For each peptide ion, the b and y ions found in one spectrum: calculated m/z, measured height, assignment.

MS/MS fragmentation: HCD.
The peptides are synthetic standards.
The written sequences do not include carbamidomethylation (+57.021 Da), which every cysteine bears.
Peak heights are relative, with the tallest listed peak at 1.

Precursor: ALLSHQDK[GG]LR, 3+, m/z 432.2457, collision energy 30
1) 175.119 0.11 (y1)
2) 185.128 0.19 (b2)
3) 288.203 0.05 (y2)
4) 455.746 1.00 (y6++)
5) 499.262 0.77 (y7++)
6) 530.341 0.16 (y3)
7) 555.804 0.87 (y8++)
8) 612.346 0.20 (y9++)
9) 645.368 0.29 (y4)
10) 773.426 0.59 (y5)
11) 910.485 0.09 (y6)
12) 997.517 0.07 (y7)

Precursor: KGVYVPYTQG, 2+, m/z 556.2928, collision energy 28
1) 186.124 0.01 (b2)
2) 204.098 0.24 (y2)
3) 285.192 0.06 (b3)
4) 305.146 0.17 (y3)
5) 322.692 0.13 (b6++)
6) 404.224 0.02 (b7++)
7) 448.255 0.11 (b4)
8) 454.747 0.10 (b8++)
9) 468.209 0.01 (y4)
10) 518.777 0.02 (b9++)
11) 547.324 1.00 (b5)
12) 565.262 0.34 (y5)
13) 644.377 0.10 (b6)
14) 664.330 0.03 (y6)
15) 807.440 0.59 (b7)
16) 908.488 0.36 (b8)

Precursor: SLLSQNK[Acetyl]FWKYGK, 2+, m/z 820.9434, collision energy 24
1) 147.113 0.05 (y1)
2) 201.123 0.43 (b2)
3) 204.134 0.32 (y2)
4) 314.207 0.16 (b3)
5) 367.198 0.52 (y3)
6) 401.239 0.05 (b4)
7) 495.293 0.33 (y4)
8) 620.827 0.06 (y9++)
9) 664.343 0.78 (y10++)
10) 681.372 0.25 (y5)
11) 720.885 1.00 (y11++)
12) 777.427 0.07 (y12++)
13) 813.446 0.14 (b7)
14) 828.440 0.28 (y6)
15) 960.515 0.13 (b8)
16) 998.546 0.13 (y7)
17) 1112.589 0.33 (y8)
18) 1146.594 0.16 (b9)
19) 1240.647 0.16 (y9)
20) 1274.689 0.06 (b10)
21) 1327.679 0.43 (y10)
22) 1437.753 0.30 (b11)
23) 1440.763 0.07 (y11)

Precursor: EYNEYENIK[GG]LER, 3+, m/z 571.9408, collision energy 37
1) 175.119 0.49 (y1)
2) 293.113 0.16 (b2)
3) 304.162 0.34 (y2)
4) 330.195 0.04 (y4++)
5) 386.737 0.08 (y5++)
6) 407.156 0.26 (b3)
7) 417.246 0.93 (y3)
8) 443.759 0.03 (y6++)
9) 536.199 0.04 (b4)
10) 589.812 0.03 (y8++)
11) 659.383 1.00 (y4)
12) 772.468 0.27 (y5)
13) 886.510 0.43 (y6)
14) 1015.553 0.28 (y7)
15) 1178.616 0.15 (y8)